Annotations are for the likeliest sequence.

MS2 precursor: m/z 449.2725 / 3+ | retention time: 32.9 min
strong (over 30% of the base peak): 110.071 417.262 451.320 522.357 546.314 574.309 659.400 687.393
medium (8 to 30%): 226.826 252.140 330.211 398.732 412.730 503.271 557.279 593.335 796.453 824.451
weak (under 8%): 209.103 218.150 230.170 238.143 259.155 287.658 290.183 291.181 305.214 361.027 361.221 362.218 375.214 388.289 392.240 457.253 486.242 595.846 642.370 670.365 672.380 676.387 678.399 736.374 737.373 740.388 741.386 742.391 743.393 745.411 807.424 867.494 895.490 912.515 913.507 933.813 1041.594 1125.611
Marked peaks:
451.320 y1+ +K(+304.21)
522.357 y2+ +A
330.211 y3++ +H
375.214 b3+ +RFA
503.271 b4+ +Q
252.140 b4++
574.309 b5+ +A
287.658 b5++
687.393 b6+ +I
824.451 b7+ +H
412.730 b7++
895.490 b8+ +A
486.242 b4-NH3+
557.279 b5-NH3+
670.365 b6-NH3+
807.424 b7-NH3+
546.314 a5+
659.400 a6+
796.453 a7+
867.494 a8+
209.103 int HA
110.071 H immonium
305.214 whole tag
Top hit: RFAQAIHAK(+304.21) (0.99)
Calculated monoisotopic mass: 1344.7951 Da | Mass error: +0.4 ppm | Matched intensity: 77% | Bonds covered: 6 of 8 | Order not fixed by the main ion series: R1-A3

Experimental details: Enzyme: trypsin. The measurements were made on Orbitrap Fusion Lumos.